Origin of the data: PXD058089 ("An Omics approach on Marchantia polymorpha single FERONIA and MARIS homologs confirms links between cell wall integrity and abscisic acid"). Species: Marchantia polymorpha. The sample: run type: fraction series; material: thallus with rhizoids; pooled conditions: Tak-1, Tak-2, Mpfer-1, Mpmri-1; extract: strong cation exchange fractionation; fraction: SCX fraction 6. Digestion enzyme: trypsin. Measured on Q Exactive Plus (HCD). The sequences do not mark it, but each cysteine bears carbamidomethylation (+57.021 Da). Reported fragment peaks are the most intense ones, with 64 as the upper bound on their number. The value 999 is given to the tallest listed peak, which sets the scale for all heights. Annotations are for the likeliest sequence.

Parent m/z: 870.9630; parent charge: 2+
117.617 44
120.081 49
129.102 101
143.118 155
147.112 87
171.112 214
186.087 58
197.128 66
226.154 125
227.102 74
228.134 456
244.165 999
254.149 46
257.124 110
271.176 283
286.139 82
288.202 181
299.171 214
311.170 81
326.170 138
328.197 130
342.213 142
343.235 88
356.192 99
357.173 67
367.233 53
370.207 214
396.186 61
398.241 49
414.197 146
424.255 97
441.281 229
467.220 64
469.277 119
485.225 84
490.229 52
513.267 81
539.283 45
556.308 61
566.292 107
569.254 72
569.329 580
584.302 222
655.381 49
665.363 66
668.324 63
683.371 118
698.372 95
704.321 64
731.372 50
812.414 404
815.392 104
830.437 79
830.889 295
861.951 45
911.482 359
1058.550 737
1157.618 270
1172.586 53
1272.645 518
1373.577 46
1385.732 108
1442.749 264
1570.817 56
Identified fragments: y1 +K = 147.11, y2 +P = 244.17, y3 +V = 343.24, y5 +PE = 569.33, y6 +E = 698.37, y7 +N = 812.41, y8 +V = 911.48, y9 +F = 1058.55, y10 +V = 1157.62, y11 +D = 1272.65, y12 +L = 1385.73, y13 +G = 1442.75, y15 +GA = 1570.82, b2 +VA = 171.11, b3 +G = 228.13, b4 +A = 299.17, b5 +G = 356.19, b6 +L = 469.28, b7 +D = 584.30, b8 +V = 683.37, b9 +F = 830.44, b12 +VNE = 1172.59, y1-H2O = 129.10, y2-H2O = 226.15, b7-H2O = 566.29, b8-H2O = 665.36, a2 = 143.12, a4 = 271.18, a5 = 328.20, a6 = 441.28, a7 = 556.31, precursor-H2O++ = 861.95, internal GAG = 186.09, internal VP = 197.13, internal EP = 227.10, internal AGAG = 257.12, internal GLD = 286.14, internal PEV = 326.17, internal AGLD = 357.17, internal FVNE = 490.23, immonium F = 120.08
Hits:
* VAGAGLDVFVNEPEVPK | 99%
Mods: none | Formula: C79H125N19O25 | Calculated monoisotopic mass: 1739.9094 Da | Precursor error: +1.2 ppm | Share of listed intensity explained: 79% | Bond coverage: 14 of 16 | Observed mass: 1739.911 Da | Stretches of unproven order: V1-A2, P13-E14